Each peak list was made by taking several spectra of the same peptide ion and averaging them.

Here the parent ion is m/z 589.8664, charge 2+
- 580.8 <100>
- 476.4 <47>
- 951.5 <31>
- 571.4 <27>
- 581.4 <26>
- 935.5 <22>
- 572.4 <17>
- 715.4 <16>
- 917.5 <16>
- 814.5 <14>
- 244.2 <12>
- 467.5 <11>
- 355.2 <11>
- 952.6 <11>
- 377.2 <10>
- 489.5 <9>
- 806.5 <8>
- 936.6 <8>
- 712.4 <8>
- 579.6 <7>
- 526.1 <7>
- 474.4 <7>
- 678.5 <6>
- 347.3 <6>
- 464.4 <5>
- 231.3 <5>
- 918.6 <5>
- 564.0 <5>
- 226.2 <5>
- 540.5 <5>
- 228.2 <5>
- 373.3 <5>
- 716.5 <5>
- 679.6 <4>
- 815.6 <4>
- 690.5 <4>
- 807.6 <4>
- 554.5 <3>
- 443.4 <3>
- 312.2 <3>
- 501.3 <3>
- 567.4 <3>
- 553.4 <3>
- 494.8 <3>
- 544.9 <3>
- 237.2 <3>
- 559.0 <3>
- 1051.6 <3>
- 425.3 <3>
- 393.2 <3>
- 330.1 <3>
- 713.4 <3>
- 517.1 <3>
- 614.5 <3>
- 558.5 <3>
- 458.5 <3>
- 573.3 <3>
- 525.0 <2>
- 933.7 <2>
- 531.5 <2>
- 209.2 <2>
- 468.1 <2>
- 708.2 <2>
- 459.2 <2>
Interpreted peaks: 244.2 is y2 +PK, 373.3 is y3 +E, 501.3 is y4 +K, 614.5 is y5 +L, 715.4 is y6 +T, 814.5 is y7 +V, 951.5 is y8 +H, 476.4 is y8++, 228.2 is b2 +VK, 464.4 is b4 +HV, 678.5 is b6 +TL, 806.5 is b7 +K, 935.5 is b8 +E, 226.2 is y2-H2O, 355.2 is y3-H2O, 467.5 is y8-H2O++, 347.3 is b3-H2O, 917.5 is b8-H2O, 580.8 is p-H2O++, 716.5 is y6 13C, 807.6 is b7 13C, 815.6 is y7 13C, 936.6 is b8 13C, 952.6 is y8 13C
Rank 1: VKHVTLKEPK
Assignment confidence: 0.99
Order not fixed by the main ion series: V1-K2, P9-K10

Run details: In terms of species, the sample is from Rattus norvegicus. These are CID spectra. Low-resolution MS/MS; allow 0.5 m/z on fragment masses.